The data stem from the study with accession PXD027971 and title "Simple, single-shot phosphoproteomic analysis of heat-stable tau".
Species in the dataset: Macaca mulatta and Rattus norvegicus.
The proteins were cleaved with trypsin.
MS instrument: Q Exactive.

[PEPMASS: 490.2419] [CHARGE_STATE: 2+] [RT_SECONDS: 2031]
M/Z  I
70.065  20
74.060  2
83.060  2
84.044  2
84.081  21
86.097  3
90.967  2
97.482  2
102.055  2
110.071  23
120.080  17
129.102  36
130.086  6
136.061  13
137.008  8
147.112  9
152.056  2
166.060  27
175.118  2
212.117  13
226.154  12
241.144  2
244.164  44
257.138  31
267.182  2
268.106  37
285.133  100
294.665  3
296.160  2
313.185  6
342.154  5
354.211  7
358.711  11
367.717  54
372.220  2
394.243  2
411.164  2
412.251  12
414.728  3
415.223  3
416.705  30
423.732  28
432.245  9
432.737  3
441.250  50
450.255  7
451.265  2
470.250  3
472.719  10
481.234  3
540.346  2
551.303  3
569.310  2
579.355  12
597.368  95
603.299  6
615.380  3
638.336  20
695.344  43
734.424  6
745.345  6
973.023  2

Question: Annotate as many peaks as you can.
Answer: y1 +K = 147.112 | y2 +P = 244.164 | y3 +S[+79.9663] = 411.164 | y6 +GKV = 695.344 | y7++ +H = 416.705 | b2 +FH = 285.133 | b3 +G = 342.154 | b4 +K = 470.250 | b5 +V = 569.310 | y1-H2O = 129.102 | y1-NH3 = 130.086 | y2-H2O = 226.154 | y3-H3PO4 = 313.185 | y4-H3PO4 = 412.251 | y5-H3PO4 = 540.346 | y6-H3PO4 = 597.368 | y7-H3PO4 = 734.424 | y7-H3PO4++ = 367.717 | b5-H2O = 551.303 | a2 = 257.138 | prec-H3PO4++ = 441.250 | prec-H2O++ = 481.234 | immonium P = 70.065 | immonium K-NH3 = 84.081 | immonium H = 110.071 | immonium F = 120.080

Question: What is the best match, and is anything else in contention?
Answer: FHGKVS[+79.9663]PK
Probability correct: 0.99

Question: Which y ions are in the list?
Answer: y1, y2, y3, y6 and y7.